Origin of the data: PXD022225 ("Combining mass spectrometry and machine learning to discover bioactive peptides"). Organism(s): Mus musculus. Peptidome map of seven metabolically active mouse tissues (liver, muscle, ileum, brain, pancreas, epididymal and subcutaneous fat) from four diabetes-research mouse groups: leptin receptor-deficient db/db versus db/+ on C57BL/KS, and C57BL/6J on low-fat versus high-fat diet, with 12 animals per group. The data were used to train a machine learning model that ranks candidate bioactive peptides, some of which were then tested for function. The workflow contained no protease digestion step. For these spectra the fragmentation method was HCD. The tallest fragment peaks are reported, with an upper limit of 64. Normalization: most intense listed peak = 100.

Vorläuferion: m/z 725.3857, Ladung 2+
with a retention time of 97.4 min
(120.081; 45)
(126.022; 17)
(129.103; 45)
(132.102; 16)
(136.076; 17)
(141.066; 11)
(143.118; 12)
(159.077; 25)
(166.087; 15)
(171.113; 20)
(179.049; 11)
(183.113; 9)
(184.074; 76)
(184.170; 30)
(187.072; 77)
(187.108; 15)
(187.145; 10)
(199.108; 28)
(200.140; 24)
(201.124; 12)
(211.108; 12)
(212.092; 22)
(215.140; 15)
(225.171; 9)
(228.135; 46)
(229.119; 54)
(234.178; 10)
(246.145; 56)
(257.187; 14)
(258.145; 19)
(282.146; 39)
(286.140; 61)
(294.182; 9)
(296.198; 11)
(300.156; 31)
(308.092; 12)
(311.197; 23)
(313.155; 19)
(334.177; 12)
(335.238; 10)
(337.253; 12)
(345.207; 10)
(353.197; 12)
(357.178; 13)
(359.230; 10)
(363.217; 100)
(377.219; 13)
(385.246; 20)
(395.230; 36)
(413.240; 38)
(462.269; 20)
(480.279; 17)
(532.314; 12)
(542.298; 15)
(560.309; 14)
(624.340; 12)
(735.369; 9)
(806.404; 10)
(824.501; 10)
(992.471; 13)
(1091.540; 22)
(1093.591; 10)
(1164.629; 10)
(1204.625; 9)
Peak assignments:
132.102 → y_1 +L
246.145 → y_2 +N
359.230 → y_3 +L
1093.591 → y_10
1164.629 → y_11 +A
187.072 → b_2 +GE
286.140 → b_3 +V
357.178 → b_4 +A
992.471 → b_10
1091.540 → b_11 +V
1204.625 → b_12 +L
228.135 → y_2-H2O
229.119 → y_2-NH3
159.077 → a_2
258.145 → a_3
282.146 → int. EVA-H2O
300.156 → int. EVA
334.177 → int. SFV
462.269 → int. KSFV
120.081 → immonium F
Peptide call: GEVASDAKSFVLNL 99%
Mods: none
Molecular formula: C64H104N16O22
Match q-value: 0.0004
Protein match: Galectin-1 (Lgals1, P16045)
Residues: 22-35
Neutral mass: 1448.757 Da
Residues the ladder does not order: G1-E2, S5-F10